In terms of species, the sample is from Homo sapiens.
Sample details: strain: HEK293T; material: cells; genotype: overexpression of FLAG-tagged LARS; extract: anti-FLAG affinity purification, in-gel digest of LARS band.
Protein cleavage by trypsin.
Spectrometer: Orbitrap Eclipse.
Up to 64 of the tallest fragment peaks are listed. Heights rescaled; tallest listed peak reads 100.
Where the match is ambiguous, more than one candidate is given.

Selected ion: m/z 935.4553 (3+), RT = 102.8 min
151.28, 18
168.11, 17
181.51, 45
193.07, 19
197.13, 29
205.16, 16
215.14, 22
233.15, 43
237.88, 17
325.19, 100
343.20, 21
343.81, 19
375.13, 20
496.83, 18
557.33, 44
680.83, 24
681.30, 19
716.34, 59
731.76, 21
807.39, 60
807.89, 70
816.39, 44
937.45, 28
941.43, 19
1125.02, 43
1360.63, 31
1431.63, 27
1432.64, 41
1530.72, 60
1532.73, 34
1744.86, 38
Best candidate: LSQTSNVDKEEEAVTIEMNEPVQLT [0.90]
PTMs: none; Mass error: +0.3 ppm; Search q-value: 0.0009; Measured neutral mass: 2803.344 Da; Termini: one end was not made by the enzyme; Order not shown by the fragments: L1-E12, M18-E20, P21-Q23, L24-T25
Peak identities:
197.13 int PV
215.14 y_2-H2O
233.15 y_2
325.19 int PVQ
343.20 y_3-H2O
375.13 int EMN
557.33 y_5
716.34 b_13²⁺
807.39 b_15-H2O²⁺
807.89 b_15-NH3²⁺
816.39 b_15²⁺
937.45 b_17²⁺
1360.63 b_12
1530.72 b_14
1744.86 b_16